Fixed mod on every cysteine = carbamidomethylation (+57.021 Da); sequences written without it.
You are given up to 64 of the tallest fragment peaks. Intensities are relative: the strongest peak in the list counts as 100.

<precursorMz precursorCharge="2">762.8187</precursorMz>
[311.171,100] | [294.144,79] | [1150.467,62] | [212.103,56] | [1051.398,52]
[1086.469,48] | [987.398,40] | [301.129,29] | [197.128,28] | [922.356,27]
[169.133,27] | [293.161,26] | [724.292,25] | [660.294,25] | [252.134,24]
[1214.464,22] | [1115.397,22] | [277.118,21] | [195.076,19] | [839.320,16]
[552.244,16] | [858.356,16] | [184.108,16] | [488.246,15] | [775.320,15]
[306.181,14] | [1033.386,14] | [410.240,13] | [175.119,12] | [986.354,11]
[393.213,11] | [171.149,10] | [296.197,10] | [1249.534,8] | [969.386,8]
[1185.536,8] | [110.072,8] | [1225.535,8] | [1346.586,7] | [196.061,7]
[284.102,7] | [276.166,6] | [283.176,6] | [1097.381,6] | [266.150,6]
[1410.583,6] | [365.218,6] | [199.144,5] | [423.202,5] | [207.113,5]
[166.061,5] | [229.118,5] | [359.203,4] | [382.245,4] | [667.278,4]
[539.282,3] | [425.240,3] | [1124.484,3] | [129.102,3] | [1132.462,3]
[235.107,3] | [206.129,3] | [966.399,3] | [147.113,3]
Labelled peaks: y1 +R at 175.119 | y2 +T at 276.166 | y3 +M[+15.9949] at 423.202 | y4 +E at 552.244 | y5 +D at 667.278 | y6 +G at 724.292 | y7 +D at 839.320 | y8 +M[+15.9949] at 986.354 | y9 +E at 1115.397 | y10 +V at 1214.464 | y12 +PV at 1410.583 | b2 +NP at 212.103 | b3 +V at 311.171 | b4 +V at 410.240 | b5 +E at 539.282 | y3-CH4SO at 359.203 | y4-CH4SO at 488.246 | y6-CH4SO at 660.294 | y7-CH4SO at 775.320 | y8-CH4SO at 922.356 | y9-CH4SO at 1051.398 | y9-H2O at 1097.381 | y10-CH4SO at 1150.467 | y11-CH4SO at 1249.534 | y12-CH4SO at 1346.586 | b2-NH3 at 195.076 | b3-H2O at 293.161 | b3-NH3 at 294.144 | b4-NH3 at 393.213 | a2 at 184.108 | a3 at 283.176 | a4 at 382.245 | int. PV-CO at 169.133 | int. VV-CO at 171.149 | int. PV at 197.128 | int. VV at 199.144 | int. VE at 229.118 | int. PVV at 296.197 | int. PVVE at 425.240
Peptide call: NPVVEM[+15.9949]DGDEM[+15.9949]TR
Confidence: 0.99
PTMs: oxidation on M6 and oxidation on M11
Formula: C59H97N17O26S2
Precursor error: -0.2 ppm
Bonds covered: 12 of 12
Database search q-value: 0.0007
Neutral mass: 1523.623 Da
Stretches of unproven order: none

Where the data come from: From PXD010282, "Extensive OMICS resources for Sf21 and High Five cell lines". The study's record names Spodoptera frugiperda and Trichoplusia ni. Experimental condition: strain: Sf21; material: cells; extract: tryptic peptides, high pH reversed-phase prefractionated; method: MaxQuant Andromeda peak list, HCD FTMS. Peptides were generated by digestion with trypsin. Fragments with a clear isotope pattern were recalculated as singly charged ions.